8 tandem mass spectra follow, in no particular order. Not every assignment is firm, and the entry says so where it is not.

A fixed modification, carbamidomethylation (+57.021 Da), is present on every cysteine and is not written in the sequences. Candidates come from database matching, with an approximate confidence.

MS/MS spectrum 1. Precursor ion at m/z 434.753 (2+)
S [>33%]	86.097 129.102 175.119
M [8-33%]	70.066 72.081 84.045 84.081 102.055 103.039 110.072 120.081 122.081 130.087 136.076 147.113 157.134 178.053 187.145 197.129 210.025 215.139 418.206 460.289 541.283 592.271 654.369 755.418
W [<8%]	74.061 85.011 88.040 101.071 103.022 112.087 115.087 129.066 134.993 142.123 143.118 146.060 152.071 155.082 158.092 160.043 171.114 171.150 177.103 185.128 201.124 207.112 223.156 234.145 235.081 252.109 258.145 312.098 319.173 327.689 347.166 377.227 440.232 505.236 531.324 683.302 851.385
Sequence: ITLTQHR - 80%
What each peak is: immonium T at 74.061, immonium Q-NH3 at 84.045, immonium L/I at 86.097, immonium Q at 101.071, immonium H at 110.072, immonium R-NH3 at 112.087, y1-NH3 at 158.092, y1 at 175.119, a2 at 187.145, b2-H2O at 197.129, b2 at 215.139, y5-NH3++ at 319.173, y5++ at 327.689, y3 at 440.232, y4 at 541.283, y5 at 654.369, y6 at 755.418

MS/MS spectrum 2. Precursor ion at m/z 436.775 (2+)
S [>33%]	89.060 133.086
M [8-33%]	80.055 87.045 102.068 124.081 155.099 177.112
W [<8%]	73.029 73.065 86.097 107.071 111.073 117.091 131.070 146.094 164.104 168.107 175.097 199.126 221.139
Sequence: no confident match

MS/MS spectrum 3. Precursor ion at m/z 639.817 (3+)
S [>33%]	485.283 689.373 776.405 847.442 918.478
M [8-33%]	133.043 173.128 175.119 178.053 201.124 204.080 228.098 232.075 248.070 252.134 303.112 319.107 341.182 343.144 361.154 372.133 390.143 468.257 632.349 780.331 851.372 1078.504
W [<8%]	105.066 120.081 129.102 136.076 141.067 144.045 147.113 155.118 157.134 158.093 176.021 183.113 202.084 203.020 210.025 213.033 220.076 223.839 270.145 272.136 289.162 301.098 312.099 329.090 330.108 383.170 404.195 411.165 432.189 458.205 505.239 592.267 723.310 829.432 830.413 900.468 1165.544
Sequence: not identified

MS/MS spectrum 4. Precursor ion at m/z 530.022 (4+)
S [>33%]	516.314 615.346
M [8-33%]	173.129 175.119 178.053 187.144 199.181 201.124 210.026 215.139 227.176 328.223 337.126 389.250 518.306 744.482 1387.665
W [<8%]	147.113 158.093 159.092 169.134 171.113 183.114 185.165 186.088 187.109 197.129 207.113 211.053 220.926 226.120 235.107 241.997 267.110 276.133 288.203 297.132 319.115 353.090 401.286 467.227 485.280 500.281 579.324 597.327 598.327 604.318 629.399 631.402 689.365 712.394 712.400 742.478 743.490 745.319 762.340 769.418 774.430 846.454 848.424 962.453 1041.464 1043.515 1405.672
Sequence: SLEHYDKLSFQGPPETLR - 99%
What each peak is: y1-NH3 at 158.093, a2 at 173.129, y1 at 175.119, b2-H2O at 183.114, int. QG at 186.088, int. TL-CO at 187.144, int. TL-H2O at 197.129, b2 at 201.124, int. SF-CO at 207.113, int. TL at 215.139, int. SF at 235.107, int. EH at 267.110, int. FQ at 276.133, y2 at 288.203, y3 at 389.250, b4 at 467.227, y4-H2O at 500.281, y5-H2O at 597.327, y5-NH3 at 598.327, y5 at 615.346, y6 at 712.400, b6 at 745.319, y7 at 769.418, b12-H2O at 1387.665, b12 at 1405.672

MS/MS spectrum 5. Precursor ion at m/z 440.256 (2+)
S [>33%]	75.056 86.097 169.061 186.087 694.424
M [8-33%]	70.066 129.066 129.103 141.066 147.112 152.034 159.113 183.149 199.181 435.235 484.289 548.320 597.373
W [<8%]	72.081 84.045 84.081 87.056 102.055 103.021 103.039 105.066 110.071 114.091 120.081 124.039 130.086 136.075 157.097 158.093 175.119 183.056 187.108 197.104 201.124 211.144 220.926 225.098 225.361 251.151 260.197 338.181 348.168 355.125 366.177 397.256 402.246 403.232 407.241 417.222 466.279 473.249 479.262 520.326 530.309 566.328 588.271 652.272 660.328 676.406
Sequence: GQPLSHLK - 95%
What each peak is: immonium P at 70.066, immonium Q-NH3 at 84.045, immonium K-NH3 at 84.081, immonium L/I at 86.097, immonium H at 110.071, y1-H2O at 129.103, y1-NH3 at 130.086, y1 at 147.112, a2 at 158.093, b2-NH3 at 169.061, int. PL-CO at 183.149, b2 at 186.087, int. SH-CO at 197.104, int. LS at 201.124, int. PL at 211.144, int. SH at 225.098, int. HL at 251.151, y2 at 260.197, int. LSH at 338.181, y3 at 397.256, y7-NH3++ at 403.232, int. PLSH at 435.235, y4-H2O at 466.279, y4 at 484.289, int. PLSHL at 548.320, y5 at 597.373, y6 at 694.424

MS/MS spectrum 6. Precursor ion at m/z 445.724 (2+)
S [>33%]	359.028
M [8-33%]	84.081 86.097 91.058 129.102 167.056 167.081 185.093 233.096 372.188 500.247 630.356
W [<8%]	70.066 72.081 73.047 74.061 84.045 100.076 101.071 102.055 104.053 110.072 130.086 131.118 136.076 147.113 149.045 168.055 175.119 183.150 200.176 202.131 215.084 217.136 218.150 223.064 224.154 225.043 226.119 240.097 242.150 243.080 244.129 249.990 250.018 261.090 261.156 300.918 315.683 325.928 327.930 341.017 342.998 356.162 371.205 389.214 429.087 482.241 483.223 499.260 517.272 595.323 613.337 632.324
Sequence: EMLQQNK - 90%
What each peak is: immonium E-H2O at 84.045, immonium K-NH3 at 84.081, immonium L/I at 86.097, immonium Q at 101.071, a1 at 102.055, immonium M at 104.053, y1-H2O at 129.102, y1-NH3 at 130.086, y1 at 147.113, a2 at 233.096, b2-H2O at 243.080, y2-NH3 at 244.129, b2 at 261.090, y2 at 261.156, y5++ at 315.683, b3-H2O at 356.162, y3-H2O at 371.205, y3-NH3 at 372.188, y3 at 389.214, y4-H2O at 499.260, y4-NH3 at 500.247, y4 at 517.272, y5-NH3 at 613.337, y5 at 630.356

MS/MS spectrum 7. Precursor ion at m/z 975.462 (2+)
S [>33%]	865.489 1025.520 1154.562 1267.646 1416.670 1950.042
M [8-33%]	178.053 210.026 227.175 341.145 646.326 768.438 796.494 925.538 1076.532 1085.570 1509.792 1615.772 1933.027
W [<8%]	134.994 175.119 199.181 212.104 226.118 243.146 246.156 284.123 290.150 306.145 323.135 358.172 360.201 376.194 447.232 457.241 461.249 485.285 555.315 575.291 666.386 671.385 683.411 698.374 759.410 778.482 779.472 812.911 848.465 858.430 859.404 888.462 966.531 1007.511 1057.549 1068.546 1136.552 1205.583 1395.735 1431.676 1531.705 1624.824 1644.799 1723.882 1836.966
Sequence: no confident match

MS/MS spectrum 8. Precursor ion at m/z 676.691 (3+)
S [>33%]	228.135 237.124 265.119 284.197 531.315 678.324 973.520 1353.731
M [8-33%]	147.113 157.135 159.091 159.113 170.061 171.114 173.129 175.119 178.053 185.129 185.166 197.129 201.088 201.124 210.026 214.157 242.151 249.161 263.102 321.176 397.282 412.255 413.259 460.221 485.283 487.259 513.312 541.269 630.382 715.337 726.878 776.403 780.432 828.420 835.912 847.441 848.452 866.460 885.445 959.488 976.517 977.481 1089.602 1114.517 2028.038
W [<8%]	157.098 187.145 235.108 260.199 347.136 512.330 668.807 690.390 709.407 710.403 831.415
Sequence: no reliable match

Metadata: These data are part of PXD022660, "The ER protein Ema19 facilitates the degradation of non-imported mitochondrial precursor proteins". Species listed for the study: Chlamydomonas reinhardtii and Saccharomyces cerevisiae. The proteins had been digested by trypsin. Instrument = Q Exactive HF. Charge deconvolution was applied to those fragments whose charge was readable.